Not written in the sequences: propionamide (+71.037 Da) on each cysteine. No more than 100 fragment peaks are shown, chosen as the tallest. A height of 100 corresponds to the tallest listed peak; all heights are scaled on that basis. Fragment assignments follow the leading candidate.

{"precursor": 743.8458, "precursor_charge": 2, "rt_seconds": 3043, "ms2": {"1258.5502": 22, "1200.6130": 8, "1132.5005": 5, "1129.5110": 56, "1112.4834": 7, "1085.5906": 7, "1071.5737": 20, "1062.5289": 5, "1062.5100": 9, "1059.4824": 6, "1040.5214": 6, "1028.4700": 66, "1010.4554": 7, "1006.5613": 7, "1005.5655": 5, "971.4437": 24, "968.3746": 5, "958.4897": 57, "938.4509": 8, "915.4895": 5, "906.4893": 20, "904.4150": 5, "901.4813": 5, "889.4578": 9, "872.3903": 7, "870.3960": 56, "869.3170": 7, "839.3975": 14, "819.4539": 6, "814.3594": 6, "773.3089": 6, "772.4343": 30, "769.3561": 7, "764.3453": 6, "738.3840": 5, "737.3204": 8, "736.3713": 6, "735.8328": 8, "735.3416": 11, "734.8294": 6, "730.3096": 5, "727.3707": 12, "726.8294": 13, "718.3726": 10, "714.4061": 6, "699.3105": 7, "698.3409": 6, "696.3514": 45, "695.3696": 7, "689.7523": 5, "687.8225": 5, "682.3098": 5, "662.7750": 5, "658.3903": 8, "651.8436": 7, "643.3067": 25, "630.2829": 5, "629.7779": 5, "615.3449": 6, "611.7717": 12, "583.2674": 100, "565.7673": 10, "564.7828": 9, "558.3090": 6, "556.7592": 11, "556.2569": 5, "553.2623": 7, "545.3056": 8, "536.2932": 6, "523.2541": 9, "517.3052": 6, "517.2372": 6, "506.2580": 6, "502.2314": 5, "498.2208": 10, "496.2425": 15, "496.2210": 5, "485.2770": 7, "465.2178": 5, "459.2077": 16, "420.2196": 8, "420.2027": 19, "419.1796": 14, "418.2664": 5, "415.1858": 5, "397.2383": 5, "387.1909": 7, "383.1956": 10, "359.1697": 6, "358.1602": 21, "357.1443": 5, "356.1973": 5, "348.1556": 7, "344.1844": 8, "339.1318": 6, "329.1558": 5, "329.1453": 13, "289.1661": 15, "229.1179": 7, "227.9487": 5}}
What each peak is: 583.2674 y4; 1028.4700 y8; 870.3960 y6; 1129.5110 y9; 696.3514 y5; 971.4437 y7; 1258.5502 y10; 358.1602 b3; 420.2027 y3; 459.2077 b4; 289.1661 y2; 498.2208 b5-18; 344.1844 LET internal; 1010.4554 y8-18; 1112.4834 y9-17; 229.1179 b2; 734.8294 parent-18^2+; 773.3089 b7-18; 630.2829 y10^2+ isotope; 904.4150 b8; 629.7779 y10^2+; 556.2569 y9-18^2+
Peptide candidates:
#1 DLETGTCIYMNR (99%)
Mods: only the fixed ones
Mass error: +12.0 ppm
Share of listed intensity explained: 43%
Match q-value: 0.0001
Peptide ends: one end was not made by the enzyme

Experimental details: The sample under study is from Homo sapiens. Recorded for this sample: material: cerebral cortex; clinical group: Alzheimer disease; extract: sarkosyl-insoluble fraction. Peptides were produced with trypsin as the protease. The instrument used was timsTOF Pro.